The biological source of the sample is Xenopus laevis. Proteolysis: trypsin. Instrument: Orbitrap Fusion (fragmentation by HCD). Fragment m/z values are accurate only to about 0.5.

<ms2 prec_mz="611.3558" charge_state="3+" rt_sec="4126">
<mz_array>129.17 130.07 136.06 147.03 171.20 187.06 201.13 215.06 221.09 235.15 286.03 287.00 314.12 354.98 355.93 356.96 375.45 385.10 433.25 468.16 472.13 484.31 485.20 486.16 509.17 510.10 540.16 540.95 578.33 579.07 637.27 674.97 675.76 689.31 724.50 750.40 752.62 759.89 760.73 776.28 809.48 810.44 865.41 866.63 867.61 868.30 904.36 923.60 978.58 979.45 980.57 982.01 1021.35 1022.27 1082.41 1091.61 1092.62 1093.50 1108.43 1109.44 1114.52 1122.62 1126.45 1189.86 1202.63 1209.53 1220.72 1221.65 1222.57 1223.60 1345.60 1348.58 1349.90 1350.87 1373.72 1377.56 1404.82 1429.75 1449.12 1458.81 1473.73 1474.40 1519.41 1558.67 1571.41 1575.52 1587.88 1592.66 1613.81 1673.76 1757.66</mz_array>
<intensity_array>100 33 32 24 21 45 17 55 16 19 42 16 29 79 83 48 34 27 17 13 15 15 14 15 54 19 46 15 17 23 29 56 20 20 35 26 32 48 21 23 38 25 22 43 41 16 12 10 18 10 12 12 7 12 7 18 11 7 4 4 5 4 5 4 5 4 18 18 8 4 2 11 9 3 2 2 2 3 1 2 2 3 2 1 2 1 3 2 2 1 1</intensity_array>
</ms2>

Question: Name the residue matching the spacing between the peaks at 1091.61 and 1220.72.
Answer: A gap of 129.11 fits glutamate (E), residue mass 129.04.

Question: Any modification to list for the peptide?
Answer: No, nothing to report.

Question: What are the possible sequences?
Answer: VDVAVKELLDLKAQYK
P(correct): 99%

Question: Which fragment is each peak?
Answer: {"147.03": "y1", "509.17": "y4", "637.27": "y5", "750.40": "y6", "865.41": "y7", "433.25": "y7++", "978.58": "y8", "1091.61": "y9", "1220.72": "y10", "1348.58": "y11", "674.97": "y11++", "724.50": "y12++", "759.89": "y13++", "809.48": "y14++", "540.16": "y14+++", "866.63": "y15++", "578.33": "y15+++", "215.06": "b2", "314.12": "b3", "385.10": "b4", "1082.41": "b10", "1202.63": "y10-H2O", "1429.75": "y12-H2O", "187.06": "a2", "286.03": "a3", "484.31": "b9++ or b5", "689.31": "b13-NH3++ or b13-H2O++", "136.06": "immonium Y", "510.10": "y4 M+1", "979.45": "y8 M+1", "1092.62": "y9 M+1"}